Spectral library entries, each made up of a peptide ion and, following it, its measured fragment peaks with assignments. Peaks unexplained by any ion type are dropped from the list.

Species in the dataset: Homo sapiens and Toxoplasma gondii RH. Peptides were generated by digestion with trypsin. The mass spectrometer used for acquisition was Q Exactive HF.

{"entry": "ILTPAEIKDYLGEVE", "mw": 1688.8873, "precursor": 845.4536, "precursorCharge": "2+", "ms2": [[136.076,0.02,"immonium Y"],[148.061,0.04,"y1"],[199.181,0.24,"a2"],[227.176,0.30,"b2"],[229.119,0.02,"y2-H2O"],[247.129,0.17,"y2"],[252.135,0.02,"internal TPA-H2O"],[270.146,0.03,"internal TPA"],[286.141,0.05,"internal GEV"],[298.140,0.19,"internal PAE"],[300.157,0.04,"internal LGE"],[328.224,0.12,"b3"],[383.231,0.06,"internal LTPA"],[392.180,0.02,"internal DYL"],[399.186,0.08,"internal TPAE"],[411.225,0.18,"internal PAEI"],[415.183,0.02,"y4-H2O"],[463.216,0.02,"internal YLGE"],[520.276,0.06,"internal IKDY"],[539.316,0.06,"internal PAEIK"],[607.347,0.09,"b6-H2O"],[625.359,0.04,"b6"],[654.347,0.21,"internal PAEIKD"],[720.431,0.06,"b7-H2O"],[952.463,0.35,"y8"],[1065.545,0.24,"y9"],[1194.597,0.19,"y10"],[1362.680,1.00,"y12"]]}
Certainty: almost certain